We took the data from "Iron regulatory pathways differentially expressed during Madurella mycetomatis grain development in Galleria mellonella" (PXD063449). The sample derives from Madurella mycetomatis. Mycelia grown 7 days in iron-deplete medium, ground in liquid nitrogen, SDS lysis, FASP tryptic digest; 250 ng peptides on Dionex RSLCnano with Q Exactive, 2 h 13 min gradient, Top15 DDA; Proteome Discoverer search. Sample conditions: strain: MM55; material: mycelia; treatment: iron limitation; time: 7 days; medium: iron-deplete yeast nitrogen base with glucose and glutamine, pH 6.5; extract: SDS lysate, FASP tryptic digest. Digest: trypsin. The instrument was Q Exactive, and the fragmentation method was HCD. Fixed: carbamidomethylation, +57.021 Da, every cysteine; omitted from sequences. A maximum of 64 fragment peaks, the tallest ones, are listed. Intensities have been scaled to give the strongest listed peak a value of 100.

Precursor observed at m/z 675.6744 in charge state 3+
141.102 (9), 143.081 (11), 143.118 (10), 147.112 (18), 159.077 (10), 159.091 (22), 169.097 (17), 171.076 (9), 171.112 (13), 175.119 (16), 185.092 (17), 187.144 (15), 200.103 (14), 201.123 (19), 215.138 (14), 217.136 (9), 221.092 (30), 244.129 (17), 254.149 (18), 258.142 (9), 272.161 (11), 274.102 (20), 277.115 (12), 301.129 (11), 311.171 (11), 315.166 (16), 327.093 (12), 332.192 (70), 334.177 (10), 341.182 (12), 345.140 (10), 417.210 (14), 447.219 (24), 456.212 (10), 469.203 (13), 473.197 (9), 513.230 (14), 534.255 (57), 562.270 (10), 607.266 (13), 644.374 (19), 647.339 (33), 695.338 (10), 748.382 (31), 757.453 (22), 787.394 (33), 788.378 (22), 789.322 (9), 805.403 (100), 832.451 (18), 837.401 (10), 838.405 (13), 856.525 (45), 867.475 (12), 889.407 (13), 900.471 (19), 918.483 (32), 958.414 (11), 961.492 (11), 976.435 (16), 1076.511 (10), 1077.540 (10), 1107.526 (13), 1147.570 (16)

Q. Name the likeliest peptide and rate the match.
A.
#1 YGLTGDAQTSLIGTLSDGQK | 99%

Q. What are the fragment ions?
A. y8 (805.403), y3 (332.192), y5 (534.255), y6 (647.339), y8-H2O (787.394), y9 (918.483), y7 (748.382), b2 (221.092), y4 (447.219), y8-NH3 (788.378), int. TGD (274.102), int. SL (201.123), y9-H2O (900.471), int. GLT-H2O (254.149), y1 (147.112), y3-NH3 (315.166), b10-H2O (976.435), int. LT-CO (187.144), int. LT (215.138), int. AQ (200.103), b4-H2O (417.210), b6 (607.266), b9-H2O (889.407), b11 (1107.526), int. GL (171.112), int. GLT (272.161), int. TG (159.077), int. GL-CO (143.118), b3 (334.177), int. TGDA (345.140), y2-NH3 (258.142)

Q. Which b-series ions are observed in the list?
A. b2, b3, b6 and b11.